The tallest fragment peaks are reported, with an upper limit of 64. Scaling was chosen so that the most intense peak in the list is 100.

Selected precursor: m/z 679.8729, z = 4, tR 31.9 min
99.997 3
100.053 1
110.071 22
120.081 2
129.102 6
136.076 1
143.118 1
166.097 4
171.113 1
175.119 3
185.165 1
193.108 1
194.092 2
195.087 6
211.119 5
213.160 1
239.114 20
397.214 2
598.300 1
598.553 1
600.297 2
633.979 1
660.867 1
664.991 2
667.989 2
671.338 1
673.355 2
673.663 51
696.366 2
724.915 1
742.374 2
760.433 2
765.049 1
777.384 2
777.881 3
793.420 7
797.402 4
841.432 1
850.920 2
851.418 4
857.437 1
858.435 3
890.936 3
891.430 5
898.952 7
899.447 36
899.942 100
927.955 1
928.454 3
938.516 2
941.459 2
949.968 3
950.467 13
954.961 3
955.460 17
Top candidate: KQAVEDAVNEIAKITGQKPSVTYAR (very likely, 90%)
Mods: none; Formula: C118H198N34O39; Mass error: +2.6 ppm; Share of listed intensity explained: 7%; Bond coverage: 9 of 24; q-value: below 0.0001; Protein: Large ribosomal subunit protein uL5 (rplE, B2UQM3); Position in protein: 49-73; Taxon: Akkermansia muciniphila; Neutral mass: 2715.462 Da
Peak annotations: 120.081: b2-H2O(2+); 136.076: imm(Y); 175.119: y1; 397.214: y7(2+); 660.867: y12(2+); 671.338: b6; 696.366: y6; 724.915: y13(2+); 742.374: b7; 760.433: y14(2+); 793.420: y7; 841.432: b8; 938.516: y17(2+)

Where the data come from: Biological source: Akkermansia muciniphila ATCC BAA-835. enzyme=trypsin. For these measurements the instrument was Orbitrap Exploris 480 and fragmentation was done by HCD.